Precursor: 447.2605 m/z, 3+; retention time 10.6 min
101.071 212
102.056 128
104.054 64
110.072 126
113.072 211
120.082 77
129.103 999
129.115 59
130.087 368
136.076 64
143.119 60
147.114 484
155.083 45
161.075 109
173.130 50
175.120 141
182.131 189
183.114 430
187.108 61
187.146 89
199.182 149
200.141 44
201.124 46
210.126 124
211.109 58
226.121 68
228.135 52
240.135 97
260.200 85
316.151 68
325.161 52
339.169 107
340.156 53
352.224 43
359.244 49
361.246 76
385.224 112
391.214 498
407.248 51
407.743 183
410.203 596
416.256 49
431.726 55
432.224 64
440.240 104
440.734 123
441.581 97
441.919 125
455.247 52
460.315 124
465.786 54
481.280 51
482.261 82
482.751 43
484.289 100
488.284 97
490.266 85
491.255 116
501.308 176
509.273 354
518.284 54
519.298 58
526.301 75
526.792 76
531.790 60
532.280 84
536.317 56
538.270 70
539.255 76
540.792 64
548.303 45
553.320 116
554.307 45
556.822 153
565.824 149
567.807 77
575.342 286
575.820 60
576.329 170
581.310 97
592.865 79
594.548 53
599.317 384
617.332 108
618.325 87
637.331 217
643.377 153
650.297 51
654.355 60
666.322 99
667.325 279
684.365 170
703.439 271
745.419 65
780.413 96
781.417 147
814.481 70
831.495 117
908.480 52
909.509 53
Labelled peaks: y1 147.114, y2 260.200, y3 361.246, y4 460.315, y5 575.342, y6 703.439, y6(2+) 352.224, y7 831.495, y7(2+) 416.256, y8(2+) 465.786, y9(2+) 501.308, y10(2+) 556.822, b2 228.135, b3 339.169, b4 410.203, b5 509.273, b6 637.331, b8(2+) 440.734, b9(2+) 490.266, b10(2+) 540.792, y1-H2O 129.103, y1-NH3 130.087, y7-NH3 814.481, y7-H2O(2+) 407.248, y7-NH3(2+) 407.743, y10-NH3(2+) 548.303, b2-H2O 210.126, b2-NH3 211.109, b8-H2O(2+) 431.726, b8-NH3(2+) 432.224, b10-H2O(2+) 531.790, b10-NH3(2+) 532.280, a1 101.071, a2 200.141, a5 481.280, prec-NH3(3+) 441.581, internal DVT 316.151, prec-NH3(3+) M+1 441.919
Likeliest peptide: QVE(-h2o)AVQKDVTIK - good, 90%
Mods: dehydration on E3
Calculated monoisotopic mass: 1338.7507 Da
Cleavages seen: 10 of 11
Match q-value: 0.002
From protein: Glutaredoxin-related protein (DEACI_1336, A0A8S0W7Q1)
Protein positions: 132-143
Species: Acididesulfobacillus acetoxydans
Residues whose order the peaks leave open: Q1-V2

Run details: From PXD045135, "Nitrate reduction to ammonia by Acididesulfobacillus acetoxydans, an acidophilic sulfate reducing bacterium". The origin of the sample is Acididesulfobacillus acetoxydans. The protease here was trypsin. Tandem mass spectra were obtained on Orbitrap Exploris 480 by means of HCD fragmentation.